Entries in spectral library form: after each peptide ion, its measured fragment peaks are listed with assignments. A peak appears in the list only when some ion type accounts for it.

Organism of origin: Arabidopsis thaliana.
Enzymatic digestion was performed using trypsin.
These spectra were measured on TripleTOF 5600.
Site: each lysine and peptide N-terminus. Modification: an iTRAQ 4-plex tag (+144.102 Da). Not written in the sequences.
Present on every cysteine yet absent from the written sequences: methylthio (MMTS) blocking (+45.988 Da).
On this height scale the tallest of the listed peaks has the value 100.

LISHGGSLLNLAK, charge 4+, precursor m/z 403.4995
230.200 8 a1
291.210 89 y1
339.141 7 internal SHGG
362.247 100 y2
371.275 13 b2
440.293 17 b3-H2O
455.263 35 b8++
458.303 16 b3
475.340 21 y3
568.819 14 b10++
577.361 8 b4-H2O
589.382 12 y4
595.363 8 b4
652.391 19 b5
709.402 22 b6
768.442 13 a7
778.423 28 b7-H2O
796.444 6 b7
805.994 20 prec++
891.508 25 b8-H2O
909.524 3 b8
1022.599 28 b9
1136.665 60 b10
1249.751 17 b11
Confidence in the match: very high